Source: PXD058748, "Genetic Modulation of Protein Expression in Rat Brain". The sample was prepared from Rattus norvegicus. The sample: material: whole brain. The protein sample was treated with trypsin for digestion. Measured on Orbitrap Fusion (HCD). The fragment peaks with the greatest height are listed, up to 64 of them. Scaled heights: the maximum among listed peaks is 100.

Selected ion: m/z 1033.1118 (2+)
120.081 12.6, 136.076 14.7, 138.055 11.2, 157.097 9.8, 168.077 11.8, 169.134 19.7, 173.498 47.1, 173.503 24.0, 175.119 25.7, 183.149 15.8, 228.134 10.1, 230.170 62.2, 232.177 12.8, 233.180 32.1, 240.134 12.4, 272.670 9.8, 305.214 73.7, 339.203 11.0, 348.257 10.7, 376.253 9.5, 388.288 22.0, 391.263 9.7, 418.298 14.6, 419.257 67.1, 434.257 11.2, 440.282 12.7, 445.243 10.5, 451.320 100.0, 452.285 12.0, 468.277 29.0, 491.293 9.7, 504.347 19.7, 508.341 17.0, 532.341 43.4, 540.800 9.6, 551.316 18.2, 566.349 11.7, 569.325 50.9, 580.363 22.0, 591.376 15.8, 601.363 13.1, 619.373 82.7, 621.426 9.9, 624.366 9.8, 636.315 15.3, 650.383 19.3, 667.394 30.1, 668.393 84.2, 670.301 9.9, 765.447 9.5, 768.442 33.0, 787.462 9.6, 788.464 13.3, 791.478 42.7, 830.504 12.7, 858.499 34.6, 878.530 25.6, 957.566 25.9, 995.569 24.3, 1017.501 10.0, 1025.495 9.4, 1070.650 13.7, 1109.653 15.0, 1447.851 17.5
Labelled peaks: 240.134 int PAA, 305.214 intact tag, 339.203 int PAAV, 391.263 a1+, 419.257 b1+, 451.320 y1+, 452.285 int PAAVI, 504.347 a2+, 532.341 b2+, 580.363 y2+, 591.376 a3+, 601.363 b3-H2O+, 619.373 b3+, 667.394 y3+, 768.442 y4+, 787.462 b5+, 830.504 a6+, 858.499 b6+, 957.566 b7+, 995.569 y6+, 1070.650 b8+
Ranking:
1. [TMTpro]-NLSPAAVINLTSEK[TMTpro] [high]
PTMs: a TMTpro tag on the N-terminus and a TMTpro tag on K14 | Theoretical neutral mass: 2064.2076 Da | Error: +0.7 ppm | Explained intensity: 44% | Protein: Amyloid beta precursor protein binding family B member 2 (Apbb2, A0A8I6A9I8) | Position in protein: 121-134 | Neutral mass: 2064.209 Da